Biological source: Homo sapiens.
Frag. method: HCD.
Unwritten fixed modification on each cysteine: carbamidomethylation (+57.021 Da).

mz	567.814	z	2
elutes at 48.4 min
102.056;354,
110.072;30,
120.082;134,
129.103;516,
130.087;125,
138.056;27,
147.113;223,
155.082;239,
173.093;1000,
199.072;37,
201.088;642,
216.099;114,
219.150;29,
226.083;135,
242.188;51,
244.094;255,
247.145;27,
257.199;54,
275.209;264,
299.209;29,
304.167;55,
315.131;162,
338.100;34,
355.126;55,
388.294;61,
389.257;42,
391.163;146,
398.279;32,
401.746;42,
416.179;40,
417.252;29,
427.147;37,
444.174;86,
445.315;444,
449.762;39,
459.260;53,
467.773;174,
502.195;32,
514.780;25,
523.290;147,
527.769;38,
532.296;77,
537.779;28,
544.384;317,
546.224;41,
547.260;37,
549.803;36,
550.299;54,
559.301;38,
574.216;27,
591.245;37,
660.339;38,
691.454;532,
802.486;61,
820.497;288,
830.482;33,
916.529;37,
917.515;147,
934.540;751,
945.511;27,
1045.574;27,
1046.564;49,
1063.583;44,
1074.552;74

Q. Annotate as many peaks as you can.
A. 147.11 y1 | 275.21 y2 | 388.29 y3 | 445.32 y4 | 544.38 y5 | 691.45 y6 | 820.50 y7 | 934.54 y8 | 467.77 y8++ | 1063.58 y9 | 532.30 y9++ | 201.09 b2 | 315.13 b3 | 444.17 b4 | 591.25 b5 | 129.10 y1-H2O | 130.09 y1-NH3 | 257.20 y2-H2O | 802.49 y7-H2O | 401.75 y7-H2O++ | 916.53 y8-H2O | 917.52 y8-NH3 | 459.26 y8-NH3++ | 1045.57 y9-H2O | 1046.56 y9-NH3 | 523.29 y9-H2O++ | 427.15 b4-NH3 | 574.22 b5-NH3 | 173.09 a2 | 416.18 a4 | 559.30 precursor-NH3++ | 216.10 internal EN-CO | 219.15 internal FV-CO | 226.08 internal EN-H2O | 242.19 internal LK | 244.09 internal EN | 247.15 internal FV | 299.21 internal GLK | 304.17 internal FVG | 391.16 internal NEF | 398.28 internal VGLK | 417.25 internal FVGL | 102.06 imm E | 120.08 imm F

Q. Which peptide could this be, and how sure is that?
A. AENEFVGLKK
Reliability: 99%
Alternative assignments: none found

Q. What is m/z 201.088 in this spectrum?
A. That's b2 at m/z 201.088, in other words the first 2 residues (AE), charge 1+.